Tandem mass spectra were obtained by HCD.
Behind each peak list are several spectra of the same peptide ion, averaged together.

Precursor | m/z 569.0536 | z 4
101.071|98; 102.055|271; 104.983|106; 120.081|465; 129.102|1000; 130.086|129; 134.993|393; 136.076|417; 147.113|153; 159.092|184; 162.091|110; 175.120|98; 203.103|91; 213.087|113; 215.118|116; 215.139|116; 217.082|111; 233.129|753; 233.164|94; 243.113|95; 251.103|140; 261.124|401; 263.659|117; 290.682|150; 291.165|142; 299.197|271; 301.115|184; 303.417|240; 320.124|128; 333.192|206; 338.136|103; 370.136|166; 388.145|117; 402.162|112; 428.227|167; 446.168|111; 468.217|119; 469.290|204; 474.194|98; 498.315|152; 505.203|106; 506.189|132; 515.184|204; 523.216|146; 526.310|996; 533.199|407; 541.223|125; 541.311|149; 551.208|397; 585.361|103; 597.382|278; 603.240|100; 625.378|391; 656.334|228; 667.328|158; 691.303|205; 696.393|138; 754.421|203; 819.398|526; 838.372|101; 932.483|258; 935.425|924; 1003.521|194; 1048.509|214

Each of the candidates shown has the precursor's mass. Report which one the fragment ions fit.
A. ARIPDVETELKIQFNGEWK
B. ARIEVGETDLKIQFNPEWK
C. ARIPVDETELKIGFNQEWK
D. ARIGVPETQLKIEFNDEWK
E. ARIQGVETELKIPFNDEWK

Choose E, ARIQGVETELKIPFNDEWK. Matched ions (b and y): 3 for A, 2 for B, 3 for C, 4 for D and 12 for E.

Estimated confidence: 99%
Assignments: y1 147.113, y2 333.192, y5 691.303, y6 838.372, y7 935.425, y7++ 468.217, y8 1048.509, b4 469.290, b5 526.310, b5++ 263.659, b6 625.378, b7 754.421, y1-H2O 129.102, y1-NH3 130.086, a5 498.315, a6 597.382, internal PFND 474.194, internal FNDE 506.189, internal PFNDE 603.240, immonium Q 101.071, immonium E 102.055, immonium F 120.081, immonium W 159.092